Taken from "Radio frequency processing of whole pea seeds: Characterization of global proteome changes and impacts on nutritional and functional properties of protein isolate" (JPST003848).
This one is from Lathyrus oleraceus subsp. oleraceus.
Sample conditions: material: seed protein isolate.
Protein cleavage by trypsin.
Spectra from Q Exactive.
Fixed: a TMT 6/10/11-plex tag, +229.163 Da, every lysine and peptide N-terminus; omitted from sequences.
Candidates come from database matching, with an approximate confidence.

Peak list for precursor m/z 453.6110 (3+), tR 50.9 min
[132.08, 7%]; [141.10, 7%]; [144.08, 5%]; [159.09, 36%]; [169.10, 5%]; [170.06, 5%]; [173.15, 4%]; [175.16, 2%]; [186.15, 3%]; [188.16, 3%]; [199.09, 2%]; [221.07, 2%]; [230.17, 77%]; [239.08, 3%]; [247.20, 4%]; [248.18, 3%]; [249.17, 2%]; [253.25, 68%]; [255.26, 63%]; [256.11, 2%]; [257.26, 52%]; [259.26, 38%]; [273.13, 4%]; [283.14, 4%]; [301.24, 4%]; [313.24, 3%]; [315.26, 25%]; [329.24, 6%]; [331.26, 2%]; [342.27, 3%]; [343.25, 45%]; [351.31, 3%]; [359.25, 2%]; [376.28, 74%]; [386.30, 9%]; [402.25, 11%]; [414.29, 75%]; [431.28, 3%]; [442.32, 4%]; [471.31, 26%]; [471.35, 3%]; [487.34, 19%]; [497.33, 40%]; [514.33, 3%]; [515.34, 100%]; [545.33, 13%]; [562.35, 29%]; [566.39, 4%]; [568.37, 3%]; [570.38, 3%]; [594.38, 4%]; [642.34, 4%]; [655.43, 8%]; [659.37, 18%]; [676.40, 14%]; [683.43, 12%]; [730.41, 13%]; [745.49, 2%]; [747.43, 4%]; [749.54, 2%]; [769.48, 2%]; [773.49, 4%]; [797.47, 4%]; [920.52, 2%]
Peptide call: IATPANWK, 99%
Calculated monoisotopic mass: 1357.8124 Da
Mass error: -0.9 ppm
Explained intensity: 64%
Bond coverage: 7 of 7
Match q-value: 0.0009
Species: Pisum sativum
Measured neutral mass: 1357.811 Da
Order taken from the database: none
Ion assignments: y1 (376.28) | y2 (562.35) | y3 (676.40) | y4 (747.43) | b1 (343.25) | b2 (414.29) | b3 (515.34) | b5 (683.43) | b6 (797.47) | y1-NH3 (359.25) | y2-NH3 (545.33) | y3-NH3 (659.37) | y4-NH3 (730.41) | b3-H2O (497.33) | b4-H2O (594.38) | a1 (315.26) | a2 (386.30) | a3 (487.34) | a5 (655.43) | a6 (769.48) | internal PA-CO (141.10) | internal PA (169.10) | internal PAN (283.14) | imm(W) (159.09) | cleaved tag (230.17)